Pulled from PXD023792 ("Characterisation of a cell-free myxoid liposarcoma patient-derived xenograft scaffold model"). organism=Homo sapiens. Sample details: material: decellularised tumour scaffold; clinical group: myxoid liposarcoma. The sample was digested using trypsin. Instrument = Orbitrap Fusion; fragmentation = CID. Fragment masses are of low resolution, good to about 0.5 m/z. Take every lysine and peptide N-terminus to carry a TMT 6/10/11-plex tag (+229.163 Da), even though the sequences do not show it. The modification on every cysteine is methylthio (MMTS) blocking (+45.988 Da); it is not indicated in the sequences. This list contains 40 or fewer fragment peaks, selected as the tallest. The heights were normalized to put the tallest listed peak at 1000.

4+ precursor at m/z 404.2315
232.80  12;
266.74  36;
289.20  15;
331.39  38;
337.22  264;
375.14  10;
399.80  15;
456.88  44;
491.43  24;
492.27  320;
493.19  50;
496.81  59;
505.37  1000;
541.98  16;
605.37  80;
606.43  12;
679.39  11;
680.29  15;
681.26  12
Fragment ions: 456.88: y5++, 505.37: y6++ +P, 337.22: y6+++, 492.27: b2 +CI, 605.37: b3 +I, 493.19: b2 13C, 606.43: b3 13C
Shortlist:
* CIIPNHEKR (99%)
Molecular formula: C64[13C]8H122N18[15N]2O17S2
Calculated monoisotopic mass: 1612.8947 Da
Error: +1.3 ppm
Matched intensity: 87%
Bond coverage: 3 of 8
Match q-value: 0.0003
Residues whose order the peaks leave open: C1-I2, N5-R9